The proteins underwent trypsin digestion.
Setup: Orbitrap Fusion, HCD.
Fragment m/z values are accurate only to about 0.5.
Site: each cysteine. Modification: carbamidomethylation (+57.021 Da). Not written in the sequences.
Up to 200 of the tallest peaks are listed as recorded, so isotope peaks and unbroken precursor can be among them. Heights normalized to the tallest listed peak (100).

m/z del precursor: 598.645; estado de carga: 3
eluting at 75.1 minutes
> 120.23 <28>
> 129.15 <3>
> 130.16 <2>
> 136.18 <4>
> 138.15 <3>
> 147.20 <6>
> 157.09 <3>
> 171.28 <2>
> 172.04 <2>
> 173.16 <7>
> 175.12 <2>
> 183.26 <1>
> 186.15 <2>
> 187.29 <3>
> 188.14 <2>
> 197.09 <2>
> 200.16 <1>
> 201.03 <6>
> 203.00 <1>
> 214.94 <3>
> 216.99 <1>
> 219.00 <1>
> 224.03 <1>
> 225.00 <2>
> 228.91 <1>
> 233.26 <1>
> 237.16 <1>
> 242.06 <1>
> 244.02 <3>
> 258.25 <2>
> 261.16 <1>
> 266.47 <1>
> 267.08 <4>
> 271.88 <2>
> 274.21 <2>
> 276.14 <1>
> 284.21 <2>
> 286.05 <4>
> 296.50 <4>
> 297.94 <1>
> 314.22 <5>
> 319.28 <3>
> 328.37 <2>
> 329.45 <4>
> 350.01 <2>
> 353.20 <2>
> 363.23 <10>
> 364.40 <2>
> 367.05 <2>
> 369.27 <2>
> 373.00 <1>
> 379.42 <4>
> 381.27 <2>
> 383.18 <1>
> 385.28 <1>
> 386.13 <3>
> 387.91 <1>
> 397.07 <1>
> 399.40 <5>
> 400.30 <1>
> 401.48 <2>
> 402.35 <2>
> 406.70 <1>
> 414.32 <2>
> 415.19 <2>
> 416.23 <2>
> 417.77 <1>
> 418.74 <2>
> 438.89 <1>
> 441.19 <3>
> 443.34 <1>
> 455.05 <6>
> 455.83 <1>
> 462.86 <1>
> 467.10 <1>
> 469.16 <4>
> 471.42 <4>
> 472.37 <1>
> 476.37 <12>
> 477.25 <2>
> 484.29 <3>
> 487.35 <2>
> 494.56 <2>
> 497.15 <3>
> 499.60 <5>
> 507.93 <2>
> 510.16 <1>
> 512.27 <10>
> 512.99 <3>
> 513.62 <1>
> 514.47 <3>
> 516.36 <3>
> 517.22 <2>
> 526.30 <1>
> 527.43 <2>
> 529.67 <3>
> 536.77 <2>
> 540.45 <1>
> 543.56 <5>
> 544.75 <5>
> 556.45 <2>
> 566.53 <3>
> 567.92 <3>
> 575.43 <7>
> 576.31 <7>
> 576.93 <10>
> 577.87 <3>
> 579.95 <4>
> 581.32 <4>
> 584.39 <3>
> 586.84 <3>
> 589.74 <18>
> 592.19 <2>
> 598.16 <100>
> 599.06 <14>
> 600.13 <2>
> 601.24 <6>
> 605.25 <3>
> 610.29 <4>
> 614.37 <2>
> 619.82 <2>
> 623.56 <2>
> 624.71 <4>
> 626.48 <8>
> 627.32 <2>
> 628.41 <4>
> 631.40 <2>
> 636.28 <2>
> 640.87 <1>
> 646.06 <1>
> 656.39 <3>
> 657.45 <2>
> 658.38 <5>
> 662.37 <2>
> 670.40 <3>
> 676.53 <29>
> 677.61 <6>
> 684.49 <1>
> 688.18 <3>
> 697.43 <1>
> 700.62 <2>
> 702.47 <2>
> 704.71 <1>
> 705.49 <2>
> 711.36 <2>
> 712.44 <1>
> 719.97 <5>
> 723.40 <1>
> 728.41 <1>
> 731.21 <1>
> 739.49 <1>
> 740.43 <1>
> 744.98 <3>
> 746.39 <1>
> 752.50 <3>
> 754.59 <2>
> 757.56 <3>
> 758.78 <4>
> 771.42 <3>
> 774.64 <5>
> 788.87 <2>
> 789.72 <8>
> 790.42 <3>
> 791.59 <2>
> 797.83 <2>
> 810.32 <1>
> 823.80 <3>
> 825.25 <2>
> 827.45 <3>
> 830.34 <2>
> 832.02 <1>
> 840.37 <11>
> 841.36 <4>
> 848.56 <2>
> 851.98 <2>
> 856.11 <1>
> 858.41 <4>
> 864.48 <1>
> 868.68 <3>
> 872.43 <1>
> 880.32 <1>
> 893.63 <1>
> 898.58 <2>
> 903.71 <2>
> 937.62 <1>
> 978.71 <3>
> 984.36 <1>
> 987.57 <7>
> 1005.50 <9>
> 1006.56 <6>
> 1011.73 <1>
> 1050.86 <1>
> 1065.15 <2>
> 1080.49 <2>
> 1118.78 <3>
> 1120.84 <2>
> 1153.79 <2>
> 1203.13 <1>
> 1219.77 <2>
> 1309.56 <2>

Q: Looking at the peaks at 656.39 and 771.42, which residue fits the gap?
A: The match is aspartate (D): gap 115.03, residue mass 115.03.

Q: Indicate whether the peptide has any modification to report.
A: None.

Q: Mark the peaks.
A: 147.20: y1, 276.14: y2, 363.23: y3, 476.37: y4, 575.43: y5, 676.53: y6, 469.16: y8(2+), 512.27: y9(2+), 656.39: b6, 771.42: b7, 858.41: b8, 1005.50: b9, 610.29: b11(2+), 129.15: y1-18, 258.25: y2-18, 987.57: b9-18, 183.26: a2, 628.41: a6, 120.23: immonium F, 364.40: y3 iso1, 477.25: y4 iso1, 657.45: b6 iso1, 677.61: y6 iso1, 1006.56: b9 iso1

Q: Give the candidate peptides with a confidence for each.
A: IPSETQDSFITVLSEK - 98%

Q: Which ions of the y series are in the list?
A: y1, y2, y3, y4, y5, y6, y8 and y9.

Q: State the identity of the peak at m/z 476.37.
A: Assignment for m/z 476.37: y4, i.e. the last 4 residues (LSEK), charge 1+.

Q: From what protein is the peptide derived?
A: ATPase (BK022_25865, A0A1S1NZU5), residues 167 to 182 (not unique: other genes encoding it, 1).

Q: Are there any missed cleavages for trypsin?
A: No, none.